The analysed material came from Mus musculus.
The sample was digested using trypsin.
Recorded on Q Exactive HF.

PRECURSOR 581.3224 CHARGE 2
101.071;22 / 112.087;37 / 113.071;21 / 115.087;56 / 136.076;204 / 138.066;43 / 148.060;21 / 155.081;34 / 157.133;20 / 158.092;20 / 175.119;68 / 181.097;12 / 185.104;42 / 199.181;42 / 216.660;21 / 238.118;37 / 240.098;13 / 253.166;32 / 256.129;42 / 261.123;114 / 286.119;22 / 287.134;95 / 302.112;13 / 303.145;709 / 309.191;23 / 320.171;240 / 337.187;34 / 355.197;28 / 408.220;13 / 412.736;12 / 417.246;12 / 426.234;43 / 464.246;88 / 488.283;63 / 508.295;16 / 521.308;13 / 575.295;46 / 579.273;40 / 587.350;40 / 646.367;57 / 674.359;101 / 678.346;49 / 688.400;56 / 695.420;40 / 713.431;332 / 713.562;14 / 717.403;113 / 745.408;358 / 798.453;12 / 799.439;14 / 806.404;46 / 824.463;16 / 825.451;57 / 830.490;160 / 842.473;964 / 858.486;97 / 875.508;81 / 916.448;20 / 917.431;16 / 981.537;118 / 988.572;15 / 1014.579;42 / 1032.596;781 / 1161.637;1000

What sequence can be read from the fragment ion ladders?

Given a precursor m/z of 581.3224 and a charge of 2+, the neutral mass equals 1160.630 Da.

Series: y; read from: C-terminus; start: water plus a proton (19.018):
y1 148.060: +129.042 = E
y3 417.246: +269.186 = tentatively L/I + R, order unknown
y4 488.283: +71.037 = A
y5 587.350: +99.067 = V
y6 688.400: +101.050 = T
y8 842.473: +154.073 = tentatively G + P, order unknown
From: last y ion; to: whole peptide (MH+); difference: 319.16 = tentatively R + Y, order unknown

b series (read from the N-terminus; start 1.007, a proton):
b2 320.171: +319.164 = tentatively R + Y, order unknown
b? 575.295: +255.124 = a gap, not read here
b? 674.359: +99.064 = V
b? 745.408: +71.049 = A
b? 858.486: +113.078 = L/I
b? 1014.579: +156.093 = R
From the last b ion to the whole peptide (MH+ - H2O): 129.05 = E

So far the sequence reads (319.164 Da)(154.073 Da)TVALRE, with masses in place of the unread parts. Leu and Ile weigh the same, so both are written L.

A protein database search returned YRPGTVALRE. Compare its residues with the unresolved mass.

319.164 Da is YR, whose residues add up to 319.164.
154.073 Da is PG, whose residues add up to 154.074.
Peptide mass: 1160.630 Da (calculated).

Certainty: 0.99
Interpreted peaks:
- 112.09: imm R-NH3
- 136.08: imm Y
- 148.06: y1+
- 155.08: PG internal
- 238.12: PGT-H2O internal
- 256.13: PGT internal
- 287.13: y2-NH3+
- 303.15: b2-NH3+
- 320.17: b2+
- 355.20: PGTV internal
- 412.74: y8-H2O++
- 417.25: y3+
- 426.23: PGTVA internal
- 488.28: y4+
- 575.30: b5+
- 587.35: y5+
- 646.37: a6+
- 674.36: b6+
- 688.40: y6+
- 717.40: a7+
- 745.41: b7+
- 824.46: y8-H2O+
- 825.45: y8-NH3+
- 830.49: a8+
- 842.47: y8+
- 858.49: b8+
- 981.54: y9-NH3+
- 1014.58: b9+
- 1161.64: parent+